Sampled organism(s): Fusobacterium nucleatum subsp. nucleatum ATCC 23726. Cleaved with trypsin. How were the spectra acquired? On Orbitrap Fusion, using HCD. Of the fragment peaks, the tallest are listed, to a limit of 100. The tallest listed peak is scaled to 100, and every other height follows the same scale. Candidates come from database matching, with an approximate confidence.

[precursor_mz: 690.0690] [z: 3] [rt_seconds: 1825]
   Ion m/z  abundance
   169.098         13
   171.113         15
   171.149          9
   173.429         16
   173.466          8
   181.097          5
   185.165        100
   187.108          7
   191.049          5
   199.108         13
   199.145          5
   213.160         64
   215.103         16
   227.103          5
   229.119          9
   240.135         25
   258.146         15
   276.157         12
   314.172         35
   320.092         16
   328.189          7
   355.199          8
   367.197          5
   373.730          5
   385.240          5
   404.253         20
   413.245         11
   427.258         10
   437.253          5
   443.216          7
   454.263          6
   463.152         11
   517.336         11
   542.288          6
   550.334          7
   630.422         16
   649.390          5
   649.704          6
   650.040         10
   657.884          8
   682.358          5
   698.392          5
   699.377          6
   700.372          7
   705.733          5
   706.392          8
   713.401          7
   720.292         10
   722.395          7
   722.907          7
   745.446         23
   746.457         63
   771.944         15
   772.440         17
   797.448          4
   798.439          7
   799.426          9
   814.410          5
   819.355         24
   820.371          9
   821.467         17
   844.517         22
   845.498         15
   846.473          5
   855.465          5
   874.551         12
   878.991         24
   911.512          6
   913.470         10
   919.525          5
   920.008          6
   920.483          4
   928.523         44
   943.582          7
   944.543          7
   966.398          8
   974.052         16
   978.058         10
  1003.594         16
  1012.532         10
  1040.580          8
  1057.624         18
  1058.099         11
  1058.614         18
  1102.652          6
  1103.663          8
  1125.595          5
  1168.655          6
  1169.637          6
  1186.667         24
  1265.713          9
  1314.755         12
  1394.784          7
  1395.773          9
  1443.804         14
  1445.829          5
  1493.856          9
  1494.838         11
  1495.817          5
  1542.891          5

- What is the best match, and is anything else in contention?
  IVVDVVEKENVVDLLKEK
P(correct): 0.99

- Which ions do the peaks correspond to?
  171.149 -> int(VV-28) | 185.165 -> a2 | 187.108 -> int(VD-28) | 199.145 -> int(VV) | 213.160 -> b2 | 215.103 -> int(VD) | 229.119 -> int(VE) | 258.146 -> y2-18 | 276.157 -> y2 | 314.172 -> int(VVD) | 328.189 -> int(VVE) | 404.253 -> y3 | 427.258 -> b4 | 443.216 -> int(DVVE) | 517.336 -> y4 | 630.422 -> y5 | 657.884 -> y11(2+) | 713.401 -> y12-18(2+) | 722.395 -> y12(2+) | 745.446 -> y6 | 771.944 -> y13(2+) | 772.440 -> y13(2+) 13C | 821.467 -> y14(2+) | 844.517 -> y7 | 878.991 -> y15(2+) | 919.525 -> y16-18(2+) | 920.008 -> y16-17(2+) | 928.523 -> y16(2+) | 943.582 -> y8 | 978.058 -> y17(2+) | 1040.580 -> y9-17 | 1057.624 -> y9 | 1168.655 -> y10-18 | 1169.637 -> y10-17 | 1186.667 -> y10 | 1314.755 -> y11 | 1443.804 -> y12 | 1542.891 -> y13

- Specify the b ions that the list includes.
  b2 and b4.

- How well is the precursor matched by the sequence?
  A theoretical m/z of 690.0682 puts the error at +1.2 ppm.